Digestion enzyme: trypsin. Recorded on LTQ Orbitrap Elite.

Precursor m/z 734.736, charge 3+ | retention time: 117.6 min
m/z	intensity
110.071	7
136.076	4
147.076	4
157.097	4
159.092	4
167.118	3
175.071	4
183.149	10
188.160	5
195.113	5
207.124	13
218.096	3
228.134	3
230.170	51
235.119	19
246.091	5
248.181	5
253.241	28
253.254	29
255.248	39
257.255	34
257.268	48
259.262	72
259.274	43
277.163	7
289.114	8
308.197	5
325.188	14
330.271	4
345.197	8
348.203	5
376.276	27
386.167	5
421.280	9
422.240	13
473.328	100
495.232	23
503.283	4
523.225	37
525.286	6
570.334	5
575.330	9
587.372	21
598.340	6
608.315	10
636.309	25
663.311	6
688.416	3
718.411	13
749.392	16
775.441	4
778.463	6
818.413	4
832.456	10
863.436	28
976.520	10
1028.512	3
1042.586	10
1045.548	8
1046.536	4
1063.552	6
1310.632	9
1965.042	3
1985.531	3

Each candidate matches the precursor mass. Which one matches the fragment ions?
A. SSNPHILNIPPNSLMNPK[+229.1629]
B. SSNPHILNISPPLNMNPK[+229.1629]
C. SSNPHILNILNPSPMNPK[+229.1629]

B, that is, SSNPHILNISPPLNMNPK[+229.1629].

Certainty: 99%
Fragment matches:
376.276: y1
473.328: y2
587.372: y3
718.411: y4
832.456: y5
1042.586: y7
175.071: b2
289.114: b3
386.167: b4
523.225: b5
636.309: b6
749.392: b7
863.436: b8
976.520: b9
1063.552: b10
1045.548: b10-H2O
147.076: a2
495.232: a5
608.315: a6
308.197: internal PPL
325.188: internal PLN
348.203: internal PHI
422.240: internal PPLN
575.330: internal PHILN
688.416: internal PHILNI
110.071: imm. H
230.170: tag ion